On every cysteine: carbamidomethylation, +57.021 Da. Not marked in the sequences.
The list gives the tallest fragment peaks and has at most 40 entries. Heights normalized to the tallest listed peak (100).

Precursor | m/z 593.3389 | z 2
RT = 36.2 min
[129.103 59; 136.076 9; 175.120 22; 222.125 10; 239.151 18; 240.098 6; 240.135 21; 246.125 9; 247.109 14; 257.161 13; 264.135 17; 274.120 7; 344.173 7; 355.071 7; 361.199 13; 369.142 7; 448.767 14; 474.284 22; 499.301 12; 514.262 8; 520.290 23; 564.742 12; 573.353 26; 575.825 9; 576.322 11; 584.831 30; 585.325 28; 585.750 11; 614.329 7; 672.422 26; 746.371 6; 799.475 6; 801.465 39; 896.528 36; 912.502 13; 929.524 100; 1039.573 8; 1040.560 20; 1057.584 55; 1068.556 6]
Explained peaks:
y1 175.120
y2 361.199
y3 474.284
y4 573.353
y5 672.422
y6 801.465
y7 929.524
y8 1057.584
b2 257.161
b4 514.262
y2-NH3 344.173
y7-NH3 912.502
y8-H2O 1039.573
y8-NH3 1040.560
y8-H2O(2+) 520.290
b2-H2O 239.151
b2-NH3 240.135
parent-NH3(2+) 584.831
Possible sequences:
#1 KQQEVVLWR | 0.99
Modified residues: none; Error: -2.8 ppm; Stretches of unproven order: none

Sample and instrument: The biological source of the sample is Homo sapiens. The peptide ions were fragmented by HCD.